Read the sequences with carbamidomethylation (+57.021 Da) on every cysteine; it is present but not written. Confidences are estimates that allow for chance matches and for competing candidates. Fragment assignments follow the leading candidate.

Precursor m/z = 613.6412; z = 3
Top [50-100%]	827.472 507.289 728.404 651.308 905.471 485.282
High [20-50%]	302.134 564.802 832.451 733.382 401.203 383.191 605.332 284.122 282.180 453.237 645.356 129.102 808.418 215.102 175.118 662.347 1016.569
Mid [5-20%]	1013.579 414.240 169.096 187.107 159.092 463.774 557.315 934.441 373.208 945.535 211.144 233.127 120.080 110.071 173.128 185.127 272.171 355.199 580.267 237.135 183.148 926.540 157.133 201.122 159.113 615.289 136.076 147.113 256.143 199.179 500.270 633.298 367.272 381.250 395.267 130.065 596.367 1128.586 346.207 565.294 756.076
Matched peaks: 651.31 (b6) | 905.47 (y9) | 284.12 (DAP internal) | 453.24 (y9 2+) | 645.36 (y7) | 129.10 (y1-H2O) | 808.42 (y8) | 159.09 (immonium W) | 934.44 (b8) | 233.13 (b4 2+) | 110.07 (immonium H) | 580.27 (b5) | 237.14 (b2) | 201.12 (y2-NH3) | 136.08 (immonium Y) | 147.11 (y1) | 633.30 (b6-H2O) | 346.21 (y4)
What it could be: {"HVVEDAPWPYGLEAGAK": 0.99}
Modified residues: none
Monoisotopic mass: 1837.8999 Da
Precursor mass error: +1.0 ppm
Share of listed intensity explained: 28%
Cleavages seen: 9 of 16
Measured neutral mass: 1837.902 Da
Another precursor seems to contribute: LPAIVAGDTTLR, charge 2, m/z 613.86; its peaks: 175.12 (y1) | 211.14 (b2) | 282.18 (b3) | 395.27 (b4) | 662.35 (y6) | 733.38 (y7) | 832.45 (y8) | 945.54 (y9) | 1016.57 (y10)

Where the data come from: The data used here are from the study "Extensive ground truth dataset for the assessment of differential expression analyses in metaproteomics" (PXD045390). Peptides were generated by digestion with trypsin. Run on Orbitrap Exploris 480, fragmented with HCD.